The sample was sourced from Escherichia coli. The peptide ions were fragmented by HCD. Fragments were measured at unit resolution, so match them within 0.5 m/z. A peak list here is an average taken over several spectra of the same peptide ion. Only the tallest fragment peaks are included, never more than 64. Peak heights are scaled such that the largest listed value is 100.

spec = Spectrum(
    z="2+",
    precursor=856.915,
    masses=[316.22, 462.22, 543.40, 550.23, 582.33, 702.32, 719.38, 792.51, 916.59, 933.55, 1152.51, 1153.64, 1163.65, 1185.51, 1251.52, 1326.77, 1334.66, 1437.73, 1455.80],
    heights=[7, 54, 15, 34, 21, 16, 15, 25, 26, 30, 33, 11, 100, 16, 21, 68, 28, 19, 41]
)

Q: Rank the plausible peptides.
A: [Acetyl]-SQEYTEDKEVTLTK, confident, 99%

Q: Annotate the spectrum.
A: 462.22 y_4; 543.40 y_5-H2O; 550.23 b_4; 582.33 y_10++; 719.38 y_12-H2O++; 792.51 y_13++; 916.59 y_8-NH3; 933.55 y_8; 1152.51 b_9; 1153.64 b_9 13C; 1163.65 y_10; 1251.52 b_10; 1326.77 y_11; 1334.66 b_11-H2O; 1437.73 y_12-H2O or a_12; 1455.80 y_12